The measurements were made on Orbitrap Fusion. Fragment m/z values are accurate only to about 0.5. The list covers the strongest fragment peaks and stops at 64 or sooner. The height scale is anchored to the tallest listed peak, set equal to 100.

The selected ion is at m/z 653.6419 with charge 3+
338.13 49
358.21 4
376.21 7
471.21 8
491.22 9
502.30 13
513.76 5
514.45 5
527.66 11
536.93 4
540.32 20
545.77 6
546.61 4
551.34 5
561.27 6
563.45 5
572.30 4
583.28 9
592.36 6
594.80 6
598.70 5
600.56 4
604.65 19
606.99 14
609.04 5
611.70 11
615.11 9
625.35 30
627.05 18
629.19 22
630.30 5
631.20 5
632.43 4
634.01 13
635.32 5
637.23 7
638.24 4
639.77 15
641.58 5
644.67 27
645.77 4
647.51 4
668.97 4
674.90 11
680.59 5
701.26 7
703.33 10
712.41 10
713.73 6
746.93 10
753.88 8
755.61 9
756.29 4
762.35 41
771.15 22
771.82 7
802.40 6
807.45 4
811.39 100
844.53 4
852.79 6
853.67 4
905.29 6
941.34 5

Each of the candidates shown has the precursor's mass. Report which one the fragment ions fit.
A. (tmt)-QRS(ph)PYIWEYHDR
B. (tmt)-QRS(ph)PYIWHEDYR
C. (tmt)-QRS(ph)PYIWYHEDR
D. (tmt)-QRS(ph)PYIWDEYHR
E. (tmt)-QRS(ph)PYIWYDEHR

Candidate B, (tmt)-QRS(ph)PYIWHEDYR. Per candidate, the matched b and y ions number 7 for A, 10 for B, 8 for C, 8 for D and 7 for E.

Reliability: 99%
Fragment annotation: {"y(2)": 338.13, "b(1)": 358.21, "b(5) 2+": 471.21, "b(2)": 514.45, "b(6) 2+": 527.66, "b(3)-H3PO4": 583.28, "y(9) 2+": 639.77, "y(5)-H2O": 701.26, "b(9) 2+": 753.88, "b(10)-H3PO4 2+": 762.35, "b(10) 2+": 811.39, "y(6)": 905.29, "b(5)": 941.34}